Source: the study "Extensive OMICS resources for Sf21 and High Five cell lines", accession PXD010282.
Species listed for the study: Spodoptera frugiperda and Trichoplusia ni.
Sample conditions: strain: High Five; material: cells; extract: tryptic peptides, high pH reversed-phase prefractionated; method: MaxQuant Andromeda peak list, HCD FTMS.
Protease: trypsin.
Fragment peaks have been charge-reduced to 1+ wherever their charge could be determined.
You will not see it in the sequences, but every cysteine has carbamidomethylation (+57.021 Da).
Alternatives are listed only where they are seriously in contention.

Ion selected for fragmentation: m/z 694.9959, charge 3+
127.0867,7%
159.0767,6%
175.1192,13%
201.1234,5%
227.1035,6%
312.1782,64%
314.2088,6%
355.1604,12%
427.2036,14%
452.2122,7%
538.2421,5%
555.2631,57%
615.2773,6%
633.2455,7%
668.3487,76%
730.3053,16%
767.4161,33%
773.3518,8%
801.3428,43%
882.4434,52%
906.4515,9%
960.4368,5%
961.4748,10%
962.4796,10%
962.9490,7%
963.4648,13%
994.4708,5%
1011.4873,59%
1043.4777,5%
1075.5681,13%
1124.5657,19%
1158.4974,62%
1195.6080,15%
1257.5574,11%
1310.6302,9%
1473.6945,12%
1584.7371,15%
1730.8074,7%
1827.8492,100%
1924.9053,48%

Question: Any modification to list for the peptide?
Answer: None.

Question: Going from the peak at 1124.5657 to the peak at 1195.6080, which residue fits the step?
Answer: Here the gap is 71.0423, a match for alanine (A) with its residue mass of 71.0371.

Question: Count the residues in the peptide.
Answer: The peptide has 18 residues.

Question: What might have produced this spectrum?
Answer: TGPPEQYDALEDVIQDHR
Chance of being right: 0.99

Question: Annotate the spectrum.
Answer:
1827.8492	y15
668.3487	y5
312.1782	y2
1011.4873	y8
555.2631	y4
882.4434	y7
1924.9053	y16
767.4161	y6
1124.5657	y9
730.3053	int PPEQYD
1195.6080	y10
1584.7371	y13-17
427.2036	y3
175.1192	y1
1473.6945	y12
355.1604	int PEQ
1310.6302	y11
773.3518	b7
452.2122	int PPEQ
962.9490	y16^2+
1730.8074	y14
615.2773	int PPEQY
227.1035	int PE
159.0767	b2
538.2421	y4-17

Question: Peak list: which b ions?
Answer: b2 and b7.